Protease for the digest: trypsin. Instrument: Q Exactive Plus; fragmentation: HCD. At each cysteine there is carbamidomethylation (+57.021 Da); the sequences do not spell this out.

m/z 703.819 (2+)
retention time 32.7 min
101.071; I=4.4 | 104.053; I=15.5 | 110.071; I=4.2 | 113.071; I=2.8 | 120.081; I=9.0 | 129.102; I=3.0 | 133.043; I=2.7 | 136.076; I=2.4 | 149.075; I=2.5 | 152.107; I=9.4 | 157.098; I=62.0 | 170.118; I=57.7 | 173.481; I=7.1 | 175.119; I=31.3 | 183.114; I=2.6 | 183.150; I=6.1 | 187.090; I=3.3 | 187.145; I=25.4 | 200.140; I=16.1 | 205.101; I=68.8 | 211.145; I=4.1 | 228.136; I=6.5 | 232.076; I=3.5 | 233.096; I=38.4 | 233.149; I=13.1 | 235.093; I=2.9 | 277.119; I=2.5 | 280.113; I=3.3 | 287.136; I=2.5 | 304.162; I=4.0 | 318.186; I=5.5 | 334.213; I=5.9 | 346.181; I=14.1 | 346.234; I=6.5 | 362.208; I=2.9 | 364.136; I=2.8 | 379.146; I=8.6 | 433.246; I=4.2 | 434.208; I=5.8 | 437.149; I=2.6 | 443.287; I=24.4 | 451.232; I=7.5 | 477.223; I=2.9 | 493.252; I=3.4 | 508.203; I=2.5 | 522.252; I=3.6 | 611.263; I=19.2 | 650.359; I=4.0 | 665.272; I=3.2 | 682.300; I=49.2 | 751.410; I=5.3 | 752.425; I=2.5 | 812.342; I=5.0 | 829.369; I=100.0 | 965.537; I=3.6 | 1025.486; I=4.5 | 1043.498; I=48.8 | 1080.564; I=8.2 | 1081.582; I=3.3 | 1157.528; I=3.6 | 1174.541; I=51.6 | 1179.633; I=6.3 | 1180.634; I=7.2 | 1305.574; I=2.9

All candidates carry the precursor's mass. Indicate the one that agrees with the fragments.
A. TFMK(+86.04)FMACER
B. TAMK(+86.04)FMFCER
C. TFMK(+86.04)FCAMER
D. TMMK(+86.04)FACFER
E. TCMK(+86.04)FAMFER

D = TMMK(+86.04)FACFER. The matched b and y ions number 3 for A, 4 for B, 3 for C, 12 for D and 4 for E.

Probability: 90%
Marked peaks:
104.053: imm M
120.081: imm F
133.043: imm C(cam)
175.119: y1+
205.101: a2+
232.076: AC internal
233.096: b2+
277.119: FE internal
287.136: y2-NH3+
304.162: y2+
318.186: MK(+86.04)-CO internal
334.213: K(+86.04)F-CO internal
346.181: MK(+86.04) internal
362.208: K(+86.04)F internal
364.136: b3+
379.146: FAC internal
433.246: K(+86.04)FA internal
434.208: y3-NH3+
437.149: CFE internal
451.232: y3+
477.223: MMK(+86.04) internal
493.252: MK(+86.04)F internal
522.252: y7++
611.263: y4+
665.272: y5-NH3+
682.300: y5+
812.342: y6-NH3+
829.369: y6+
1025.486: y7-H2O+
1043.498: y7+
1174.541: y8+
1305.574: y9+